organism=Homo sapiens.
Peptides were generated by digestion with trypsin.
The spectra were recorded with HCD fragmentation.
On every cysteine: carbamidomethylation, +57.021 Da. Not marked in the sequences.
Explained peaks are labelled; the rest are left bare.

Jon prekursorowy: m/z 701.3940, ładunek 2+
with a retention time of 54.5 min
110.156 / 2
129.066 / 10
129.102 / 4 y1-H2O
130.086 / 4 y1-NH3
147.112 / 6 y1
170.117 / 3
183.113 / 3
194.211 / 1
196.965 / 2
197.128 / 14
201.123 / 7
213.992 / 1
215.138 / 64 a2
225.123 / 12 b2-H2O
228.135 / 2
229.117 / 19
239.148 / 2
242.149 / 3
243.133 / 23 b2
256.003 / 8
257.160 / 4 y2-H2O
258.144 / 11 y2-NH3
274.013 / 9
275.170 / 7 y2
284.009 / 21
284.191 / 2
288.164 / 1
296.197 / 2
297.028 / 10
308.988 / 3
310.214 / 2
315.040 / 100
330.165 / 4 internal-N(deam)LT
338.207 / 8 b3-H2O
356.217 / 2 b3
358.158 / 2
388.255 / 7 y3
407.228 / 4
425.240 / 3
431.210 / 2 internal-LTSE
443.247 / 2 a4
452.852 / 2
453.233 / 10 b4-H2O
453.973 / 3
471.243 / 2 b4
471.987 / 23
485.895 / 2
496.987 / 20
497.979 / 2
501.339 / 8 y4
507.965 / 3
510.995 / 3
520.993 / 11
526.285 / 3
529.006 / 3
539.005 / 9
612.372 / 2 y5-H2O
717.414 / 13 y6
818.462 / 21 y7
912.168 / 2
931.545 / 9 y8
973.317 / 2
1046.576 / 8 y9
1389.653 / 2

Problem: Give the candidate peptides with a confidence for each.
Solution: EILN(deam)LTSELLQK
Est. probability: 99%